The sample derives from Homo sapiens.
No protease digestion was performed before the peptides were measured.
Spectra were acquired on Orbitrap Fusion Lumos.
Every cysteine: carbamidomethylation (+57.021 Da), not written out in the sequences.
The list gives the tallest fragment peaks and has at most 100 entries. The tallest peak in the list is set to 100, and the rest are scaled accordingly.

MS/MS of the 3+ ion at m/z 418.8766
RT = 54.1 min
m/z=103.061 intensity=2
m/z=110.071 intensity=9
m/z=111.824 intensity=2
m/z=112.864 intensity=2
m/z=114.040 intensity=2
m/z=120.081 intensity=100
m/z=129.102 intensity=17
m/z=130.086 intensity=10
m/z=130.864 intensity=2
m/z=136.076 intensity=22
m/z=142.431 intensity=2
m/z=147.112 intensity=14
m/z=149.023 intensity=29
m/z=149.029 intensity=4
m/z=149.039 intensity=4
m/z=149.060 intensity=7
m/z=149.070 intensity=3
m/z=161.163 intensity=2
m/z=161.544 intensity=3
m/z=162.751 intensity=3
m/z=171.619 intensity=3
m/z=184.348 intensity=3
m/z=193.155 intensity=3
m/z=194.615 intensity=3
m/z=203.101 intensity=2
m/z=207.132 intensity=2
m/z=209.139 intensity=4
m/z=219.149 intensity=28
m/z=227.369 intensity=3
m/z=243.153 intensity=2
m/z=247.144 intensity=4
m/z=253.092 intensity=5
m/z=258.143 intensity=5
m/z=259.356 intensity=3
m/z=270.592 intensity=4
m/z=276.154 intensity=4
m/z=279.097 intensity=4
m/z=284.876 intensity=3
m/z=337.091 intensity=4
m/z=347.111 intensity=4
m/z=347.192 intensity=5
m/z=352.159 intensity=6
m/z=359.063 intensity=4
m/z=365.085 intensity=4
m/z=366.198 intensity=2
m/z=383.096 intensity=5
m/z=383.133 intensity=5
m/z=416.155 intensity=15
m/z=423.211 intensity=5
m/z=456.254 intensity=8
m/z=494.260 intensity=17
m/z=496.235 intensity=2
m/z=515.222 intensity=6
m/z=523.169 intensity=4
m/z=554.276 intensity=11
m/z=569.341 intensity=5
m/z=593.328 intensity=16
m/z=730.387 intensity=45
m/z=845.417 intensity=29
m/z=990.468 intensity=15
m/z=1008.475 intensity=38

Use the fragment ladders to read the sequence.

Given a precursor m/z of 418.8766 and a charge of 3+, the neutral mass equals 1253.608 Da.

The y ions, taken from the C-terminus, build up from water plus a proton (19.018):
y1 147.112: +128.094 = K
y2 276.154: +129.042 = E
y3 347.192: +71.038 = A
y4 494.260: +147.068 = F
y5 593.328: +99.068 = V
y6 730.387: +137.059 = H
y7 845.417: +115.030 = D
y8 1008.475: +163.058 = Y
Last y ion to MH+: 246.14 = a gap (could be F + V, in either order)

Result: [gap 246.14]YDHVFAEK, incomplete where a mass is shown.

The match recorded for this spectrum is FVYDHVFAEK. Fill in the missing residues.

246.14 = FV (calculated 246.137)
Calculated mass 1253.608 Da; observed 1253.608 Da.

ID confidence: 99%
Fragment assignments: [(147.112, "y1"), (276.154, "y2"), (347.192, "y3"), (494.260, "y4"), (593.328, "y5"), (730.387, "y6"), (845.417, "y7"), (423.211, "y7^2+"), (1008.475, "y8"), (554.276, "y9^2+"), (247.144, "b2"), (129.102, "y1-18"), (130.086, "y1-17"), (258.143, "y2-18"), (990.468, "y8-18"), (219.149, "a2"), (253.092, "internal DH"), (279.097, "internal YD"), (352.159, "internal DHV"), (416.155, "internal YDH"), (515.222, "internal VYDH"), (110.071, "immonium H"), (120.081, "immonium F"), (136.076, "immonium Y")]